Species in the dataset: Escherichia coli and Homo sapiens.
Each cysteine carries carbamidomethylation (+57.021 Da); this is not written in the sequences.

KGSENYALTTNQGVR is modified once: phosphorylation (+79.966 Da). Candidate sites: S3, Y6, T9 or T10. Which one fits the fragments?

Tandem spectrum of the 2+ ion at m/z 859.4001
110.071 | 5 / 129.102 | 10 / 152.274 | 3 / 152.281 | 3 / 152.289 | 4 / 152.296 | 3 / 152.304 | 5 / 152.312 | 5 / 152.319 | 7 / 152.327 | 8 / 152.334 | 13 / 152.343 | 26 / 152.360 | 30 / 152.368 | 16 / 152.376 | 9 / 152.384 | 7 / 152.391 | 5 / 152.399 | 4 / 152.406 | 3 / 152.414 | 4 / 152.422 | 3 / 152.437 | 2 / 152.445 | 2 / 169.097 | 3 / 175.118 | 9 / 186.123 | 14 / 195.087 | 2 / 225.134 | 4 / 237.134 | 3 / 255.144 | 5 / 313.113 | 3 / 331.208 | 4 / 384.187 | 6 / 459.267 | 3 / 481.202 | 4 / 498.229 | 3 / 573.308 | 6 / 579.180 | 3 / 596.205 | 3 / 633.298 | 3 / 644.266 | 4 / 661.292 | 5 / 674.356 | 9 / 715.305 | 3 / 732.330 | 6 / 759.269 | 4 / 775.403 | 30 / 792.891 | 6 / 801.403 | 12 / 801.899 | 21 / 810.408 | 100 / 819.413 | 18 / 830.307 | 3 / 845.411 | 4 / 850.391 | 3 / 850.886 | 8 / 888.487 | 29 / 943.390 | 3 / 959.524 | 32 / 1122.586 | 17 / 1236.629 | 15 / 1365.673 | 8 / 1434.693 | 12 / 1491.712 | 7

S3 bears the modification, and the peptide is KGS[Phospho]ENYALTTNQGVR. The modification must be on S3, not on Y6, to fit y10 at 1122.586, y11 at 1236.629 and y12 at 1365.673. Judged by y7 at 775.403, y8 at 888.487 and y9 at 959.524, the fit is to S3 and not to T9. The evidence from y7 at 775.403, y8 at 888.487 and y9 at 959.524 fits S3 and not T10.

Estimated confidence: almost certain
Interpreted peaks:
y1	175.118
y3	331.208
y4	459.267
y5	573.308
y6	674.356
y7	775.403
y8	888.487
y9	959.524
y10	1122.586
y11	1236.629
y12	1365.673
b2	186.123
b5	596.205
b6	759.269
b7	830.307
b8	943.390
y13-H3PO4	1434.693
y14-H3PO4	1491.712
b2-NH3	169.097
b3-H3PO4	255.144
b4-H3PO4	384.187
b5-H3PO4	498.229
b5-NH3	579.180
b6-H3PO4	661.292
b7-H3PO4	732.330
b8-H3PO4	845.411
precursor-H3PO4++	810.408
precursor-H2O++	850.391
precursor-NH3++	850.886